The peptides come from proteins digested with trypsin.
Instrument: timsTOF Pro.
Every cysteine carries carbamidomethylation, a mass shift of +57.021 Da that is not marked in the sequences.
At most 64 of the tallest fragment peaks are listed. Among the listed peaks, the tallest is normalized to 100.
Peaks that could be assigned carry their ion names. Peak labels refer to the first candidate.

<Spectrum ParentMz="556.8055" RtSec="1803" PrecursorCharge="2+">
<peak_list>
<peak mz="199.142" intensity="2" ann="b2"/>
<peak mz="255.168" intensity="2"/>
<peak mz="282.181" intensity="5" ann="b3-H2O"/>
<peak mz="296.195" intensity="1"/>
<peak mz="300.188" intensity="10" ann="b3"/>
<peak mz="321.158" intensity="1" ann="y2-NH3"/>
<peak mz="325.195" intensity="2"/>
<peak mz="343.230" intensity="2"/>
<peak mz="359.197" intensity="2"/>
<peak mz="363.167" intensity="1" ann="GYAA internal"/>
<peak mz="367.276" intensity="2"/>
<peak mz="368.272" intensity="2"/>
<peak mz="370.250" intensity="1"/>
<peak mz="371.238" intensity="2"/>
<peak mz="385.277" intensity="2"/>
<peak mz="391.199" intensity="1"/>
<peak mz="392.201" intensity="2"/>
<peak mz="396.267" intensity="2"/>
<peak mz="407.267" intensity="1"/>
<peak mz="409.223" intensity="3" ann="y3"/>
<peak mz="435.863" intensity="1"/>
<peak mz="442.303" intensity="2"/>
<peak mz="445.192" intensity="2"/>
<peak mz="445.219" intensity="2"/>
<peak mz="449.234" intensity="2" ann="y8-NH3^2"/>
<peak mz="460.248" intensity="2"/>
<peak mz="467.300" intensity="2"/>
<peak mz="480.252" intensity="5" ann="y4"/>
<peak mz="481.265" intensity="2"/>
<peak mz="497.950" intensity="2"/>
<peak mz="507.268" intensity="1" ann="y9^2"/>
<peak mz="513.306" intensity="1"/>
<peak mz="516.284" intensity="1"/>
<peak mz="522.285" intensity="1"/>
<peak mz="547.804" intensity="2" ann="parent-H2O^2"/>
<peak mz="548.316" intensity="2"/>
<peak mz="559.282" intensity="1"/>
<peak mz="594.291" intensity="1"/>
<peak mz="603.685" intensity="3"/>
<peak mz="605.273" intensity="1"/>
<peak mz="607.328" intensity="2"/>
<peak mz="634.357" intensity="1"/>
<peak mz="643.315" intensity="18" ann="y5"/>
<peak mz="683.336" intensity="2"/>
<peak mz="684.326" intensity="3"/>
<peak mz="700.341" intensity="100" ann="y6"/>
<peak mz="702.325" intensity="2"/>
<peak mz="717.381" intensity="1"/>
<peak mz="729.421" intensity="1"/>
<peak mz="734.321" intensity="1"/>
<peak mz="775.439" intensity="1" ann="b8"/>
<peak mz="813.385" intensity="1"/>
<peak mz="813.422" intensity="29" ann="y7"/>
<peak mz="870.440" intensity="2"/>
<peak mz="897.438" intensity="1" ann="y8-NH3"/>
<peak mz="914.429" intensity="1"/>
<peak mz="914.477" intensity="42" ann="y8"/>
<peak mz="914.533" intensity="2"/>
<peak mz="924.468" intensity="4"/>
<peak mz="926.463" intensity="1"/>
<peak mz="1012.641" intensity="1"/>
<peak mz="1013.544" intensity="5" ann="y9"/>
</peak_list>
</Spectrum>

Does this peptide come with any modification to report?
Nope.

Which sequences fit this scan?
VVTIGYAAYR
P(correct): 0.99

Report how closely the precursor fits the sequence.
Calculated m/z 556.8086 implies an error of -5.5 ppm.